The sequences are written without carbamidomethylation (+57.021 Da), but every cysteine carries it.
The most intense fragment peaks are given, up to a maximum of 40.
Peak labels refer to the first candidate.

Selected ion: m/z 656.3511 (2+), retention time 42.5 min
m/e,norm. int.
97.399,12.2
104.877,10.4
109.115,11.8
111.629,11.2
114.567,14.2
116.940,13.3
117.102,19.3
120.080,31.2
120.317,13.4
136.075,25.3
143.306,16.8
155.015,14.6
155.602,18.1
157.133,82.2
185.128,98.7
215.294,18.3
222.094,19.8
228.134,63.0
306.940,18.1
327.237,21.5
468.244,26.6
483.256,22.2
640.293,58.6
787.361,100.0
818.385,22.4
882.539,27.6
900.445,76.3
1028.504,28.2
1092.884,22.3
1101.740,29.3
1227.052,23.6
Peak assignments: F immonium (120.080) | Y immonium (136.075) | a2 (157.133) | b2 (185.128) | int(VQ) (228.134) | y4 (468.244) | y6 (640.293) | y7 (787.361) | y8 (900.445) | y9 (1028.504)
Likeliest peptide: AIVQLFGDSAYK (confident)
PTMs: none
Elemental formula: C61H94N14O18
Theoretical neutral mass: 1310.6871 Da
Precursor mass error: +0.5 ppm
Matched intensity: 61%
Bonds covered: 6 of 11
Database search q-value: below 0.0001
Order not fixed by the main ion series: A1-I2, G7-D8, S9-K12

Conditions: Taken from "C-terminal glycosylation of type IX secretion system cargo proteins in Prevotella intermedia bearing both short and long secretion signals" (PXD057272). Derived from Prevotella intermedia ATCC 25611 = DSM 20706. Conditions of this sample: strain: ATCC 25611; medium: brain-heart infusion and tryptic soy broth with hemin, vitamin K and cysteine; time: 24 h growth. The protease used was trypsin. Acquisition instrument: Orbitrap Fusion Lumos.